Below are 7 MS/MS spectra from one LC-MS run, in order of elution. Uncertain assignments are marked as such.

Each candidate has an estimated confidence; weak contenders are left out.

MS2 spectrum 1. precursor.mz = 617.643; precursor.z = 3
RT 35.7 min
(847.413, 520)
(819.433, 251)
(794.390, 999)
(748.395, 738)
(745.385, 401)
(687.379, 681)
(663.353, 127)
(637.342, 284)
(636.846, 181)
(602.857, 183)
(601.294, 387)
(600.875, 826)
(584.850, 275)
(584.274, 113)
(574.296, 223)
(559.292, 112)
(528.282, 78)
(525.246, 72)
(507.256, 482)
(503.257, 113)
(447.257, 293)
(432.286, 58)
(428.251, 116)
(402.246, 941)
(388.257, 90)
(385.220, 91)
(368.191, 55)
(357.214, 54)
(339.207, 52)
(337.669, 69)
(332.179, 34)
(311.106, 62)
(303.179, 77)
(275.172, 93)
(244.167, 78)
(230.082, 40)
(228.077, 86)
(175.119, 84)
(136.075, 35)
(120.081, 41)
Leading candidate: [Formyl]-EIVHLQAGQC[Carbamidomethyl]GNQIGAK
Est. probability: 20%
Not ruled out: [Formyl]-EIVHIQAGQC[Carbamidomethyl]GNQIGAK, probability 20%; anything else, probability 60%
Peaks accounted for, taking the likeliest candidate: y3 275.172; y4 388.257; b4 507.256; y7 687.379; b6 748.395; b7 819.433; y8 847.413

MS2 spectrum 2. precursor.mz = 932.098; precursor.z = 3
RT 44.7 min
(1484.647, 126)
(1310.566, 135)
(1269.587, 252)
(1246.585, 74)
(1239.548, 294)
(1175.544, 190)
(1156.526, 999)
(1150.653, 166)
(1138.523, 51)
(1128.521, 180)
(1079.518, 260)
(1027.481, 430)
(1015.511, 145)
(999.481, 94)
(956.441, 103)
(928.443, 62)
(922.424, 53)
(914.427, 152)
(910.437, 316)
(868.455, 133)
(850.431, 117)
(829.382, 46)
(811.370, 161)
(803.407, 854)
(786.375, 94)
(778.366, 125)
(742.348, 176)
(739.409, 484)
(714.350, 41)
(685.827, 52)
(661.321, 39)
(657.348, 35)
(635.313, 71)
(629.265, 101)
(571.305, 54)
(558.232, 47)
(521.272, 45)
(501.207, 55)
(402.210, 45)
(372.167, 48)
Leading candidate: no reliable match

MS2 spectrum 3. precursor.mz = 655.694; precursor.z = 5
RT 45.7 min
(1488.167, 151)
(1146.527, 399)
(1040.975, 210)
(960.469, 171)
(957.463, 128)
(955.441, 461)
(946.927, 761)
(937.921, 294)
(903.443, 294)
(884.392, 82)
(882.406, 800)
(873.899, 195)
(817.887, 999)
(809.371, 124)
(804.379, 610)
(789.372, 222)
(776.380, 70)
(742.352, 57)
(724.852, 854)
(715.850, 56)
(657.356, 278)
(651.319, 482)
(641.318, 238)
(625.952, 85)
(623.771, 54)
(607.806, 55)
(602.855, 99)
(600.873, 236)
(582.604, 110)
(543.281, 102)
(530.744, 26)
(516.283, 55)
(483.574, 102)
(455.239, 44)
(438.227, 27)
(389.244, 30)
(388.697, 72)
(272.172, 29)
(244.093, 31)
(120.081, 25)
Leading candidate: AFVHWYVGEGMEEGEFC[Carbamidomethyl]EAREDIAALEK isolated at M+2
Est. probability: 90%
Peaks accounted for: imm. F 120.081; GEG internal 244.093; y3 389.244; b4 455.239; b5 641.318; y13^2 776.380; b6 804.379; b7 903.443; b8 960.469; b10 1146.527

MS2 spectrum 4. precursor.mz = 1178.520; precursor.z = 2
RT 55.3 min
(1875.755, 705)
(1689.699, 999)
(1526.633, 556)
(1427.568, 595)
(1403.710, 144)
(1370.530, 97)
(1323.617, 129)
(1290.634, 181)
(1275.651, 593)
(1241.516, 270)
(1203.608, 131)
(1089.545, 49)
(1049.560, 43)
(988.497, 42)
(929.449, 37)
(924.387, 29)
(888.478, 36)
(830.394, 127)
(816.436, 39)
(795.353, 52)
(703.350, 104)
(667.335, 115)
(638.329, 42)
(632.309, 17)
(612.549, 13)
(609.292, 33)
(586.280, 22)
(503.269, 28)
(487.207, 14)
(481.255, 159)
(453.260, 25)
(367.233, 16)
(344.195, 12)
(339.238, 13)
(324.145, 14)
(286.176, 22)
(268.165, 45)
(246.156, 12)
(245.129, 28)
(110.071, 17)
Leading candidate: [Delta:H(2)C(2)]-AFVHWYVGEGMEEGEFSEAR
Est. probability: 80%
Not ruled out: anything else, probability 20%
Peaks accounted for: imm. H 110.071; b2 245.129; y2 246.156; HW internal 324.145; b3 344.195; a4 453.260; b4 481.255; HWY internal 487.207; y5 609.292; b5 667.335; y7 795.353; b6 830.394; b7 929.449; y11 1241.516; y12 1370.530; y13 1427.568; y14 1526.633; y15 1689.699; y16 1875.755

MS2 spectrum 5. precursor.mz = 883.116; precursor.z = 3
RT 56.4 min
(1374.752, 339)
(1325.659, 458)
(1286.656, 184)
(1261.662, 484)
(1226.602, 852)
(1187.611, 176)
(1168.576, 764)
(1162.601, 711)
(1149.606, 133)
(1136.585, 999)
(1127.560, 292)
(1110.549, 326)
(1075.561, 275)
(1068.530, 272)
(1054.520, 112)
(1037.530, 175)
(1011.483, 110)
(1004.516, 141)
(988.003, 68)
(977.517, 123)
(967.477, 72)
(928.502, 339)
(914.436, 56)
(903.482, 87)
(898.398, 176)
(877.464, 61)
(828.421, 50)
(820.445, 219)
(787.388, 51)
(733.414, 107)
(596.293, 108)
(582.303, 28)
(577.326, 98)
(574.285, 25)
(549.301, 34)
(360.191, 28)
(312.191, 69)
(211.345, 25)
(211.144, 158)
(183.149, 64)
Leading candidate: [Delta:H(2)C(2)]-LATPTYGDLNHLVSATM[Oxidation]SGVTTSLR
Est. probability: 35%
Not ruled out: anything else, probability 65%
Peaks accounted for: a2 183.149; b2 211.144; b3 312.191; y5 577.326; b11-H2O^2 596.293; y7 733.414; y8 820.445; y9-CH4SO 903.482; b17^2 914.436; y9 967.477; y19^2 988.003; b10-H2O 1054.520; y10 1068.530; y11-CH4SO 1075.561; y12-CH4SO 1162.601; y22^2 1168.576; y12 1226.602; y13-CH4SO 1261.662; y13 1325.659; y14-CH4SO 1374.752

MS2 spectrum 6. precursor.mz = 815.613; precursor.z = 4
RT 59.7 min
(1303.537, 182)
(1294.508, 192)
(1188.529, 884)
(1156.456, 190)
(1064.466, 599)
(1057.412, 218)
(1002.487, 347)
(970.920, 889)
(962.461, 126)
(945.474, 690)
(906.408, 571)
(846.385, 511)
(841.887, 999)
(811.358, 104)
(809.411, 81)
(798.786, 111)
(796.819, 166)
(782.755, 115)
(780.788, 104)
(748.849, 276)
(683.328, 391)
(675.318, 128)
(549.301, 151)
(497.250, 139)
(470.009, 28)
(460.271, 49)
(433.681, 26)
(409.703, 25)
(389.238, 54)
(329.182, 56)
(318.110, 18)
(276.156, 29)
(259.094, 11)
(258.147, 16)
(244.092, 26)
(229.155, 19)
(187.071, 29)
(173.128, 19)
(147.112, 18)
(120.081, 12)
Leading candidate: [Acetyl]-AFVHWYVGEGMEEGEFSEAREDMAALEK
Est. probability: 90%
Peaks accounted for: imm. F 120.081; y1 147.112; GE internal 187.071; GEG internal 244.092; y2-H2O 258.147; y2 276.156; EGM internal 318.110; y3 389.238; y4 460.271; b4 497.250; y12^2 675.318; b5 683.328; y13^2 748.849; prec-NH3^4 811.358; y15^2 841.887; b6 846.385; y8 906.408; b7 945.474; y17^2 970.920; b8 1002.487; b10 1188.529

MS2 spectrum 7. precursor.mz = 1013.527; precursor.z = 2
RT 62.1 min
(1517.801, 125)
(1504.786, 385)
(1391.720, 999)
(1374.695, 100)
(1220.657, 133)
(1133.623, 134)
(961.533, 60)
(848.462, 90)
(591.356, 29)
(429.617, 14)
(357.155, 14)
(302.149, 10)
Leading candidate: MAATFIGNSTAIQELFK[Formyl]R
Est. probability: 40%
Not ruled out: anything else, probability 60%
Peaks accounted for: b4-H2O 357.155; y4 591.356; y6 848.462; y7 961.533; y9 1133.623; y10 1220.657; y12-NH3 1374.695; y12 1391.720; y13 1504.786

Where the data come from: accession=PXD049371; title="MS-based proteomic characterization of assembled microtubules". The biological material was derived from Bos taurus. Microtubules pelleted, depolymerized, seeds removed; supernatant or tubulin stacked in NuPAGE gel, in-gel trypsin digestion; nanoLC C18 60 min gradient, Q Exactive HF MS/MS. Conditions of this sample: material: assembled microtubules from brain tubulin; treatment: assembly with GDP-tubulin. Digestion was done with trypsin. Tandem mass spectra were obtained on Q Exactive HF.